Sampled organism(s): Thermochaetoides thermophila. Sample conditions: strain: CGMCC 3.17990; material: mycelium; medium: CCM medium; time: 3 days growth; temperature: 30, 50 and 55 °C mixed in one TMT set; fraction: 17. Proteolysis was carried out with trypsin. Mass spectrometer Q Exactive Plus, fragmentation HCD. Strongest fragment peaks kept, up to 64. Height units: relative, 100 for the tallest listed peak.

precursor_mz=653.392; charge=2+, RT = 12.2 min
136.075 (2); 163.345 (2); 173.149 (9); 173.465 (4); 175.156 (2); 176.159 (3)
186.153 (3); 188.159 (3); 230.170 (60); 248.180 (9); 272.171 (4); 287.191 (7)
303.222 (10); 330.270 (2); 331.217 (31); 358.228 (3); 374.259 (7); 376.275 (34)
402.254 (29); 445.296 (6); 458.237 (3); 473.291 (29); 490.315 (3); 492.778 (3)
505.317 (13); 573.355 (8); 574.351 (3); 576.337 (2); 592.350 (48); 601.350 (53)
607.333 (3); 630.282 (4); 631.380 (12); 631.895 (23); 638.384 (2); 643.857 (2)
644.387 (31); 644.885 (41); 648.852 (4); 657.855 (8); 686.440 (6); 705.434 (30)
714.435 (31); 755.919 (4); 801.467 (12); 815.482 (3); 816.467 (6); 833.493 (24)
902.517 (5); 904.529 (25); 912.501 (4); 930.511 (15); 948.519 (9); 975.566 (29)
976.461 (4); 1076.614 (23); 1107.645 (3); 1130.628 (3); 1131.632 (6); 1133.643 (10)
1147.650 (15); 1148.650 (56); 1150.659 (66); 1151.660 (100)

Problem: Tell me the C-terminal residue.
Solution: The residue is lysine (K).

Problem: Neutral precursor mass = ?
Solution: Result 1304.769 Da; calc: (m/z − 1.00728) × 2.

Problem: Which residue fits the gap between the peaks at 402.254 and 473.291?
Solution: Observed 71.037, residue mass 71.037, matched to alanine (A).

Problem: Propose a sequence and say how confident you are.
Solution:
1. (tmt)-TAAQISEK(tmt) (near certain)

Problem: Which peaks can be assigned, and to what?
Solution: whole tag (230.170), a1 (303.222), b1 (331.217), a2 (374.259), y1 (376.275), b2 (402.254), a3 (445.296), b3 (473.291), y2 (505.317), a4 (573.355), y3 (592.350), b4 (601.350), precursor-H2O++ (644.387), precursor-H2O++ 13C (644.885), a5 (686.440), y4 (705.434), b5 (714.435), b6 (801.467), y5-H2O (815.482), y5-NH3 (816.467), y5 (833.493), a7 (902.517), y6 (904.529), b7-H2O (912.501), b7 (930.511), y7 (975.566)

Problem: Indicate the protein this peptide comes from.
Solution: Putative curved DNA-binding protein (CTHT_0023380, G0S4S7, Chaetomium thermophilum), residues 23 to 30.

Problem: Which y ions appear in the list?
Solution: y1, y2, y3, y4, y5, y6 and y7.